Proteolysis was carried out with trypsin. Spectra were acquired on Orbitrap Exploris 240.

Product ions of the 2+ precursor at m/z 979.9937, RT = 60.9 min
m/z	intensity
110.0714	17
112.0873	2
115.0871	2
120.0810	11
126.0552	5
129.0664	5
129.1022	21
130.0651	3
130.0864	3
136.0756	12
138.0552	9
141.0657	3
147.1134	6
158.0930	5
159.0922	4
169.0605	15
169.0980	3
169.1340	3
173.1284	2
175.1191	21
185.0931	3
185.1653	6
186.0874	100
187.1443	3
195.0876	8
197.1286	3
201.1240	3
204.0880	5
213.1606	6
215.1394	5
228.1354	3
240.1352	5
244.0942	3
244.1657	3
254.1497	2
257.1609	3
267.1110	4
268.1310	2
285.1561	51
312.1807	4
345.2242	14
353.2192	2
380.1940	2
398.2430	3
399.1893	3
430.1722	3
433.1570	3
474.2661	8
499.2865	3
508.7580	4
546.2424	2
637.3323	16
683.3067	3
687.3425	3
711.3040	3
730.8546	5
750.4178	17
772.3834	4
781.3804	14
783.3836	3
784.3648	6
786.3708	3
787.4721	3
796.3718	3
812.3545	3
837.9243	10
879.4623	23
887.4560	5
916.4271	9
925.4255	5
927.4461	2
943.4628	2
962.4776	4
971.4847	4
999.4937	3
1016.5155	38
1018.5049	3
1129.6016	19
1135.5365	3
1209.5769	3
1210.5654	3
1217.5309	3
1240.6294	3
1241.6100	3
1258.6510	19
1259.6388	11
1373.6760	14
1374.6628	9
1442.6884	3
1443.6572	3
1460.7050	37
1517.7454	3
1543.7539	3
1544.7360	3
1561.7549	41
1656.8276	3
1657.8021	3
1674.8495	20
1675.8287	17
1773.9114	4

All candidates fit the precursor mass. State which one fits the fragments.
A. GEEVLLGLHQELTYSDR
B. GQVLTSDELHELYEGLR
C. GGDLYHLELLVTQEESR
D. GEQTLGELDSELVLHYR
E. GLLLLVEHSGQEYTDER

GQVLTSDELHELYEGLR, listed as B. Matched b and y ions by option: 1 for A, 26 for B, 1 for C, 1 for D and 3 for E.

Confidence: 99%
Peak annotations: 110.0714 = Imm-H, 112.0873 = Imm-R-NH3, 136.0756 = Imm-Y, 158.0930 = a2, 169.0605 = b2-NH3, 175.1191 = y1, 185.1653 = internal-VL-CO, 186.0874 = b2, 187.1443 = internal-LT-CO, 197.1286 = internal-LT-H2O, 213.1606 = internal-VL, 215.1394 = internal-LT, 228.1354 = internal-QV, 257.1609 = a3, 267.1110 = internal-HE, 268.1310 = b3-NH3, 285.1561 = b3, 345.2242 = y3, 380.1940 = internal-ELH, 398.2430 = b4, 433.1570 = internal-TSDE, 474.2661 = y4, 499.2865 = b5, 508.7580 = y8++, 637.3323 = y5, 687.3425 = y11++, 730.8546 = y12++, 750.4178 = y6, 772.3834 = y13-H2O++, 781.3804 = y13++, 837.9243 = y14++, 879.4623 = y7, 887.4560 = y15++, 943.4628 = b9, 971.4847 = p-NH3++, 999.4937 = y8-NH3, 1016.5155 = y8, 1129.6016 = y9, 1209.5769 = b11, 1240.6294 = y10-H2O, 1241.6100 = y10-NH3, 1258.6510 = y10, 1373.6760 = y11, 1442.6884 = y12-H2O, 1443.6572 = y12-NH3, 1460.7050 = y12, 1543.7539 = y13-H2O, 1544.7360 = y13-NH3, 1561.7549 = y13, 1656.8276 = y14-H2O, 1657.8021 = y14-NH3, 1674.8495 = y14, 1773.9114 = y15